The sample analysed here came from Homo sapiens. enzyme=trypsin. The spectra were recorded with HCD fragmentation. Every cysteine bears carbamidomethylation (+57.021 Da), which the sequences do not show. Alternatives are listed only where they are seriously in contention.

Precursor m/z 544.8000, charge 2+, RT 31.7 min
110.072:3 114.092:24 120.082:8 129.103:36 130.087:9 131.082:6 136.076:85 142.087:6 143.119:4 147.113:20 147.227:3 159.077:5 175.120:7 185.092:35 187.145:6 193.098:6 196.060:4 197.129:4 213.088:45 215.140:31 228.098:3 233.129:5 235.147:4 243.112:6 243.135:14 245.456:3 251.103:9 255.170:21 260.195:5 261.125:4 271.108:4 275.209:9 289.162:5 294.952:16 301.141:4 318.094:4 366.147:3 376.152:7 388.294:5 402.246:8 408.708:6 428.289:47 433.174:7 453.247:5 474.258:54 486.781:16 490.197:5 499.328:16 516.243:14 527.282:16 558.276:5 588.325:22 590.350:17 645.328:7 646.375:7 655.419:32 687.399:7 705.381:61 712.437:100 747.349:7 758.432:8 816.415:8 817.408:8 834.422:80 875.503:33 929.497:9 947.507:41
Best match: (+42.01)-VLEDSDLKK, very high, 99%
PTMs: acetylation on the N-terminus | Molecular formula: C47H81N11O18 | Monoisotopic mass: 1087.5761 Da | Bond coverage: 7 of 8 | Protein's organism: Homo sapiens | Neutral mass: 1087.585 Da
Peak labels: {"147.11": "y1+", "275.21": "y2+", "388.29": "y3+", "590.35": "y5+", "705.38": "y6+", "834.42": "y7+", "947.51": "y8+", "474.26": "y8++", "142.09": "b1+", "255.17": "b2+", "129.10": "y1-H2O+", "130.09": "y1-NH3+", "816.42": "y7-H2O+", "408.71": "y7-H2O++", "929.50": "y8-H2O+", "114.09": "a1+", "318.09": "internal DSD"}